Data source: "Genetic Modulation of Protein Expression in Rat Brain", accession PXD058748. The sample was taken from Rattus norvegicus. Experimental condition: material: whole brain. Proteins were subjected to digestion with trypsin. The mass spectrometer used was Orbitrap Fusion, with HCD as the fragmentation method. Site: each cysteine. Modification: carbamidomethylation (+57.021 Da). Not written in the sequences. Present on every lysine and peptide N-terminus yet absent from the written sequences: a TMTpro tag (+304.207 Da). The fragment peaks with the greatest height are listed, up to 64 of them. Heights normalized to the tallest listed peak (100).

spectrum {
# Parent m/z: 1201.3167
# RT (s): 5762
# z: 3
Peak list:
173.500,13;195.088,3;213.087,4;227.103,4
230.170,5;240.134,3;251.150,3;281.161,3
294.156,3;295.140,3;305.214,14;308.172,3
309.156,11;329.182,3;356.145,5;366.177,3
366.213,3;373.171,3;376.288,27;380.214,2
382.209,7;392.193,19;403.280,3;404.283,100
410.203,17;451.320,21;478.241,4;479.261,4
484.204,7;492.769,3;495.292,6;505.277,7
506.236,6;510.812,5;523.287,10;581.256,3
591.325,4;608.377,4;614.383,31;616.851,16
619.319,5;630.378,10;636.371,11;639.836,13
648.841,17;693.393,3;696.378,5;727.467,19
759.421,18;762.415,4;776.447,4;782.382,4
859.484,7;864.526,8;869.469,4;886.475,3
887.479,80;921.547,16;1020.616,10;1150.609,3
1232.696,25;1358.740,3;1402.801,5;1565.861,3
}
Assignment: VPEEQPPNTLIGSLAADYGLPDVGHLYK
Assignment confidence: highly likely, 90%
Elemental formula: C152[13C]14H259N35[15N]4O49
Explained intensity: 77%
Observed mass: 3600.928 Da
Residues the ladder does not order: P2-E3, P6-D17, G19-L20, P21-D22
Marked peaks: 195.088 is GH internal, 213.087 is PD internal, 227.103 is PE internal, 251.150 is HL internal, 294.156 is VGH internal, 305.214 is cleaved tag, 308.172 is GHL internal, 309.156 is PPN internal, 329.182 is NTL internal, 356.145 is PEE internal, 376.288 is a1, 404.283 is b1, 410.203 is PPNT internal, 451.320 is y1, 484.204 is PEEQ internal, 506.236 is PDVGH internal, 510.812 is y6++, 523.287 is PPNTL internal, 581.256 is PEEQP internal, 614.383 is y2, 616.851 is y8++, 619.319 is PDVGHL internal, 630.378 is b3, 636.371 is PPNTLI internal, 693.393 is y10-NH3++, 727.467 is y3, 759.421 is b4, 859.484 is a5, 864.526 is y4, 869.469 is b5-H2O, 887.479 is b5, 921.547 is y5, 1020.616 is y6, 1232.696 is y8, 1402.801 is y10, 1565.861 is y11